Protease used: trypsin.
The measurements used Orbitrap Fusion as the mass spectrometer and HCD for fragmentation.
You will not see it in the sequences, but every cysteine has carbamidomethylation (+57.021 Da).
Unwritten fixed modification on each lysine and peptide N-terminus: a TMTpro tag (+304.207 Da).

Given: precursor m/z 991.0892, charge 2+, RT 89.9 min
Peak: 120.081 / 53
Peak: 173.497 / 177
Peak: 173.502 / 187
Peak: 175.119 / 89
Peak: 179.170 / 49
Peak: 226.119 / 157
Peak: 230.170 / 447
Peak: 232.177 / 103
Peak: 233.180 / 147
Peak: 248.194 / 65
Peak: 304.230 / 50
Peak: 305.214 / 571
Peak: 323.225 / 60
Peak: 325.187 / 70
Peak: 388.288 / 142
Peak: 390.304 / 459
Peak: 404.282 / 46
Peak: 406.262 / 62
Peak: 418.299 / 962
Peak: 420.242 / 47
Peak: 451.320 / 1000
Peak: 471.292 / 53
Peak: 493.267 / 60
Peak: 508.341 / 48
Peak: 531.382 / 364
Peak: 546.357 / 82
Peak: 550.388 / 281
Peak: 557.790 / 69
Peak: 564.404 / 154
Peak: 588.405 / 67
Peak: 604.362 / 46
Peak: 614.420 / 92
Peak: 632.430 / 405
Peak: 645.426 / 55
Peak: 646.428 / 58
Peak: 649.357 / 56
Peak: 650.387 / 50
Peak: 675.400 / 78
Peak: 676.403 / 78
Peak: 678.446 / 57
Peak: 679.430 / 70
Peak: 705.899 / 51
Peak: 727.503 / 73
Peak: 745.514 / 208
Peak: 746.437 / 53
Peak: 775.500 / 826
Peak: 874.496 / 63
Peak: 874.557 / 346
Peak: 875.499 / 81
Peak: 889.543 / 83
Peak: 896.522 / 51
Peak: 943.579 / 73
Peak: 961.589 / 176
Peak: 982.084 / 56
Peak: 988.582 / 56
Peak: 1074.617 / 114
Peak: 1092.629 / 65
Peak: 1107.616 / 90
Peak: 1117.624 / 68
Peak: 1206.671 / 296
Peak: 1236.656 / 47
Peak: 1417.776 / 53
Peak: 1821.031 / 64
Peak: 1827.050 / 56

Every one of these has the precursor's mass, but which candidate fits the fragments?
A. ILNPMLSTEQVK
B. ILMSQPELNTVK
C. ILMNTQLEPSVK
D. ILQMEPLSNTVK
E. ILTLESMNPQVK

Selected: E, ILTLESMNPQVK.

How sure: 99%
Peaks accounted for: y1 at 451.32, b1 at 418.30, y4 at 775.50, intact tag at 305.21, a1 at 390.30, b3 at 632.43, b2 at 531.38, b5 at 874.56, b8 at 1206.67, y2 at 550.39, b4 at 745.51, b6 at 961.59, internal PQ at 226.12, b7-H2O at 1074.62, b3-H2O at 614.42, y7 at 1107.62, y5 at 889.54, b4-H2O at 727.50, b6-H2O at 943.58, internal PQV at 325.19, b7 at 1092.63, y3 at 678.45, precursor-H2O++ at 982.08, y8 at 1236.66
Probably mixed in: LQEAQLELADIK/2 at m/z 990.09, with b2 at 546.36, y2 at 564.40, b3 at 675.40, y3 at 679.43, b4 at 746.44, b5 at 874.50